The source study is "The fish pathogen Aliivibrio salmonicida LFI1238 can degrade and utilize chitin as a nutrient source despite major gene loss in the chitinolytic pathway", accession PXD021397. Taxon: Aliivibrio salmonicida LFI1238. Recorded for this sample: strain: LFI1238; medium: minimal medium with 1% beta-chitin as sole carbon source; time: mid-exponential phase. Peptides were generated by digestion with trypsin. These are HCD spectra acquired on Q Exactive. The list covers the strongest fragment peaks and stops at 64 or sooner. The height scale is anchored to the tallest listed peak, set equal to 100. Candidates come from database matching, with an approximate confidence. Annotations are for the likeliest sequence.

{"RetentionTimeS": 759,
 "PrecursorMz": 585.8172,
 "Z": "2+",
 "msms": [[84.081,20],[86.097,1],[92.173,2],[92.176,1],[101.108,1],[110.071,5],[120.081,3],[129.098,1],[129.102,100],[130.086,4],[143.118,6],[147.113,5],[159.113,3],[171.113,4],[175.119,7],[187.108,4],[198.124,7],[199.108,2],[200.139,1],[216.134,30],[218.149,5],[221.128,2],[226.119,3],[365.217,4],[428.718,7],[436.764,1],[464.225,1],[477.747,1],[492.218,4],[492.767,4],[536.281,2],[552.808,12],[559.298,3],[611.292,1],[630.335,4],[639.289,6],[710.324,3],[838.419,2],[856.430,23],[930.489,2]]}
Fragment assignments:
147.113,y1 +K
218.149,y2 +A
365.217,y3 +F
559.298,y5 +GH
630.335,y6 +A
856.430,y8 +PE
428.718,y8^2
492.767,y9^2 +K
536.281,y10^2 +S
187.108,b2 +VS
129.102,y1-18
130.086,y1-17
200.139,y2-18
838.419,y8-18
159.113,a2
492.218,PEAGH internal
639.289,PEAGHF internal
84.081,immonium K-17
101.108,immonium K
110.071,immonium H
120.081,immonium F
Sequence: VSKPEAGHFAK
How sure: 99%
Chemical formula: C53H83N15O15
Monoisotopic mass: 1169.6193 Da
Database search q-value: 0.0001
Protein: Large ribosomal subunit protein uL3 (rplC, B6EPS5)
Protein positions: 60-70
Precursor neutral mass: 1169.620 Da
Stretches of unproven order: P4-E5, G7-H8